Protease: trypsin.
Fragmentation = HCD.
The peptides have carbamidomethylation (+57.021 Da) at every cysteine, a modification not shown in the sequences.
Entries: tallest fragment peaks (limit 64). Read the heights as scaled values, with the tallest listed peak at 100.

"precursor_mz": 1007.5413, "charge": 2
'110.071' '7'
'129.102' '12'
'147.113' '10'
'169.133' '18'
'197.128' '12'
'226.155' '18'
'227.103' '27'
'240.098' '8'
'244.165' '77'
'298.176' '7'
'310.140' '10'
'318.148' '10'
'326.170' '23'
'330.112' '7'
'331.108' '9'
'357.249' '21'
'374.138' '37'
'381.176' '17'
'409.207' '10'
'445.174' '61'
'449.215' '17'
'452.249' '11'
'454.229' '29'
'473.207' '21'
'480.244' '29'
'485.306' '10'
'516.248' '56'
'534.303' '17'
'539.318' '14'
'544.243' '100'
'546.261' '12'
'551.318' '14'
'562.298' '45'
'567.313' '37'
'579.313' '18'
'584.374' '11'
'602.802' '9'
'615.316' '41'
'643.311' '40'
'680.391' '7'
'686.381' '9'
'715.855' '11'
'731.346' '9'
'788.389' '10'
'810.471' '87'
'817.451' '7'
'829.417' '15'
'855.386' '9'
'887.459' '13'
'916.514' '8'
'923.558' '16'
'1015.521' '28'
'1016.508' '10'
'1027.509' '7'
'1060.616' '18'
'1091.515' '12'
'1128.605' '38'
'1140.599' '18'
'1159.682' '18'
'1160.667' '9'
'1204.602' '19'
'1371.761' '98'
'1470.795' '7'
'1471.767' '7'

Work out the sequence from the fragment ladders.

Precursor (2+) at m/z 1007.5413: neutral mass 2013.068 Da.

Take water plus a proton (19.018) as the start and read the y series from the C-terminus:
y1 147.113: +128.095 = K
y2 244.165: +97.052 = P
y3 357.249: +113.084 = L/I
y4 485.306: +128.057 = Q
y5 584.374: +99.068 = V
y7 810.471: +226.097 = a gap, perhaps E + P
y8 923.558: +113.087 = L/I
y9 1060.616: +137.058 = H
y10 1159.682: +99.066 = V
y12 1371.761: +212.079 = a gap, perhaps D + P
Interval from the last y ion to the full peptide (MH+): 642.31 = an unread stretch

b ions: N-terminus first, starting mass one proton (1.007):
b2 197.128: +196.121 = a gap, perhaps P + V
b3 326.170: +129.042 = E
b4 473.207: +147.037 = M(+15.99)
b5 544.243: +71.036 = A
b6 643.311: +99.068 = V
b8 855.386: +212.075 = a gap, perhaps D + P
b10 1091.515: +236.129 = a gap, perhaps H + V
b11 1204.602: +113.087 = L/I

Sequence with mass gaps: <gap 196.121>EM[+15.9949]AV<gap 212.075>VHL<gap 226.097>VQLPK. L is written for L/I.

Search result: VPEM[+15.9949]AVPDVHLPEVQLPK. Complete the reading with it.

196.121 = VP (calculated 196.121)
212.075 = PD (calculated 212.080)
226.097 = PE (calculated 226.095)
The peptide's calculated mass is 2013.060 Da.

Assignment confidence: 99%
What each peak is: 147.113 y1; 244.165 y2; 357.249 y3; 485.306 y4; 584.374 y5; 810.471 y7; 923.558 y8; 1060.616 y9; 1159.682 y10; 1371.761 y12; 686.381 y12(2+); 197.128 b2; 326.170 b3; 473.207 b4; 544.243 b5; 643.311 b6; 855.386 b8; 1091.515 b10; 546.261 b10(2+); 1204.602 b11; 602.802 b11(2+); 715.855 b13(2+); 829.417 b15(2+); 129.102 y1-H2O; 226.155 y2-H2O; 409.207 b4-CH4SO; 480.244 b5-CH4SO; 579.313 b6-CH4SO; 1140.599 b11-CH4SO; 169.133 a2; 298.176 a3; 516.248 a5; 615.316 a6; 227.103 int PE; 318.148 int M[+15.9949]AV; 374.138 int PEM[+15.9949]; 445.174 int PEM[+15.9949]A; 449.215 int PDVH; 454.229 int PEVQ; 562.298 int PDVHL; 567.313 int PEVQL; 110.071 immonium H